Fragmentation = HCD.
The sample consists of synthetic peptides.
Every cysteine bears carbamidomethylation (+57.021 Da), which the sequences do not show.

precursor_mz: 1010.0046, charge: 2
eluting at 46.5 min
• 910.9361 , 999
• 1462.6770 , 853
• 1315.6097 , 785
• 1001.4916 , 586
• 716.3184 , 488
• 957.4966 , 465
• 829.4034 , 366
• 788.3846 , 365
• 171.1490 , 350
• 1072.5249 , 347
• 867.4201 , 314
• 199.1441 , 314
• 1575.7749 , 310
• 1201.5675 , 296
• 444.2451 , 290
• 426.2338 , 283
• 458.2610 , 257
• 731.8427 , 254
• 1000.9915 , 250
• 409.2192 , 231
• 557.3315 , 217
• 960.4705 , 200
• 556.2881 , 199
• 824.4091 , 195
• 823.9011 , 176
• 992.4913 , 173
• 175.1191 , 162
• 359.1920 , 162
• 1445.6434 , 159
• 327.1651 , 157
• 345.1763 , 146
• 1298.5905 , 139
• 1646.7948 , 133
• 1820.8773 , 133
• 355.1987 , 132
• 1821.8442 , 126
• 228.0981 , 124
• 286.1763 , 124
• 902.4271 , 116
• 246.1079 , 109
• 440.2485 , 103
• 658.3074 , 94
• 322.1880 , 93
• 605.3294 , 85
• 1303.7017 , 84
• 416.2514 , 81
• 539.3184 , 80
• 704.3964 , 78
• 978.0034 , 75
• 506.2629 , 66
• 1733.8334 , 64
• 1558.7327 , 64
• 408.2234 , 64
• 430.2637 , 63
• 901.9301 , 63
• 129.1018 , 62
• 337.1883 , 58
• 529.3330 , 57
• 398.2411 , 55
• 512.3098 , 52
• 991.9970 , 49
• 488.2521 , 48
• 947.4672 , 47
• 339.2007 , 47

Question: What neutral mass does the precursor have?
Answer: From (m/z − 1.00728) × 2 we get 2017.995 Da.

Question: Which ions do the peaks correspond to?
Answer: [(175.1191, "y1 +R"), (322.1880, "y2 +F"), (409.2192, "y3 +S"), (556.2881, "y4 +F"), (716.3184, "y5 +C"), (829.4034, "y6 +L"), (957.4966, "y7 +K"), (1072.5249, "y8 +D"), (1201.5675, "y9 +E"), (1315.6097, "y10 +N"), (658.3074, "y10^2"), (1462.6770, "y11 +F"), (731.8427, "y11^2"), (1575.7749, "y12 +L"), (788.3846, "y12^2"), (1646.7948, "y13 +A"), (823.9011, "y13^2"), (1733.8334, "y14 +S"), (867.4201, "y14^2"), (1820.8773, "y15 +S"), (910.9361, "y15^2"), (960.4705, "y16^2 +V"), (199.1441, "b2 +VV"), (286.1763, "b3 +S"), (444.2451, "b5 +SA"), (557.3315, "b6 +L"), (704.3964, "b7 +F"), (1303.7017, "b12"), (1298.5905, "y10-NH3"), (1445.6434, "y11-NH3"), (1558.7327, "y12-NH3"), (901.9301, "y15-H2O^2"), (902.4271, "y15-NH3^2"), (355.1987, "b4-H2O"), (426.2338, "b5-H2O"), (539.3184, "b6-H2O"), (171.1490, "a2"), (416.2514, "a5"), (529.3330, "a6"), (1000.9915, "parent-H2O^2"), (1001.4916, "parent-NH3^2"), (228.0981, "internal SSA-H2O"), (246.1079, "internal SSA"), (345.1763, "internal VSSA"), (359.1920, "internal SSAL"), (824.4091, "y13^2 13C")]

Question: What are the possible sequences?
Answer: VVSSALFNEDKLCFSFR
Confidence: 99%